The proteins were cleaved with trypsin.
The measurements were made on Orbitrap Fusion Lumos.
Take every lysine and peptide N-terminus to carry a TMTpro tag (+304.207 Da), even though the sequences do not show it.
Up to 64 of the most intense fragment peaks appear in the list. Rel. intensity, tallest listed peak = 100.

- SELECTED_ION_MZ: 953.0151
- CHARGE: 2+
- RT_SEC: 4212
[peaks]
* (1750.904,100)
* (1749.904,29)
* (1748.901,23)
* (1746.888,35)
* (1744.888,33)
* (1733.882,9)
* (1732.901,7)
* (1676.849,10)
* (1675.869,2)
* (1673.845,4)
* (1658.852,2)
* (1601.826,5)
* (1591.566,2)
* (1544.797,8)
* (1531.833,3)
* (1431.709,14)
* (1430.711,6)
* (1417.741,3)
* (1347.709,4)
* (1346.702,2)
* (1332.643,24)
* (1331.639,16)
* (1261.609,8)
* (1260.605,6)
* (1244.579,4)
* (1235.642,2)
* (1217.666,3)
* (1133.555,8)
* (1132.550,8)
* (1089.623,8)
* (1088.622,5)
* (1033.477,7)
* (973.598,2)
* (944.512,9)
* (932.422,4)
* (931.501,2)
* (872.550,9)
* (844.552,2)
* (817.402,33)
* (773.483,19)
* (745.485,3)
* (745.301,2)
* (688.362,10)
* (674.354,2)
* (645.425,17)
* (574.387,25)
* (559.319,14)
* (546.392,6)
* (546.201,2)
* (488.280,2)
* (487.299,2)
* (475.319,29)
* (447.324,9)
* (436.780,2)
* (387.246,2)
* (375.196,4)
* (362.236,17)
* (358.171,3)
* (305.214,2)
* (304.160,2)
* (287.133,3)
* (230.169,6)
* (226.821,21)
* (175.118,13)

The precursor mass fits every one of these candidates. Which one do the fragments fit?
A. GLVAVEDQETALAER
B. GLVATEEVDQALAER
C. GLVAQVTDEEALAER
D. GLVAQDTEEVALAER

C, peptide GLVAQVTDEEALAER.

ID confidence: near certain
Matched peaks:
  175.118 y1
  287.133 y2-17
  304.160 y2
  305.214 whole tag
  358.171 y3-17
  362.236 b1
  375.196 y3
  447.324 a2
  475.319 b2
  488.280 y4
  546.392 a3
  559.319 y5
  574.387 b3
  645.425 b4
  688.362 y6
  745.485 a5
  773.483 b5
  817.402 y7
  844.552 a6
  872.550 b6
  932.422 y8
  973.598 b7
  1033.477 y9
  1088.622 b8
  1132.550 y10
  1133.555 y10 isotope
  1217.666 b9
  1260.605 y11
  1261.609 y11 isotope
  1331.639 y12
  1332.643 y12 isotope
  1346.702 b10
  1417.741 b11
  1430.711 y13